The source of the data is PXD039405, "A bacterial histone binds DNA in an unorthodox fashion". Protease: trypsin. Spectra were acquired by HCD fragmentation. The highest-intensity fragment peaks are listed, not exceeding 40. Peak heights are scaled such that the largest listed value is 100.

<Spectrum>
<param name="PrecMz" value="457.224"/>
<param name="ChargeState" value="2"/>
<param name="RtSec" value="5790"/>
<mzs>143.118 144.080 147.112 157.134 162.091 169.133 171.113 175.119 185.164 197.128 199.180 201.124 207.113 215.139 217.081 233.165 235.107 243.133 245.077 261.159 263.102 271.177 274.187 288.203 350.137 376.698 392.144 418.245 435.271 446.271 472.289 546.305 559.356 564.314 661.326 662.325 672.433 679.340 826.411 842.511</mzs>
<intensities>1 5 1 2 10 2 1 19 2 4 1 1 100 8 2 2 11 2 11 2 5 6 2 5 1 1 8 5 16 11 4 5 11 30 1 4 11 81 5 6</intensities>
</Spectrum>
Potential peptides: {"SFDEFIR": 0.99}
Elemental formula: C42H60N10O13; Theoretical neutral mass: 912.4341 Da; Share of listed intensity explained: 77%; Bonds covered: 6 of 6; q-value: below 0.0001; Residues the ladder does not order: none
Labelled peaks: 175.12 y1 | 288.20 y2 | 435.27 y3 | 564.31 y4 | 679.34 y5 | 826.41 y6 | 235.11 b2 | 350.14 b3 | 271.18 y2-NH3 | 418.25 y3-NH3 | 546.31 y4-H2O | 661.33 y5-H2O | 207.11 a2 | 217.08 int(DE-CO) | 233.17 int(FI-CO) | 245.08 int(DE) | 261.16 int(FI) | 263.10 int(FD) | 392.14 int(FDE)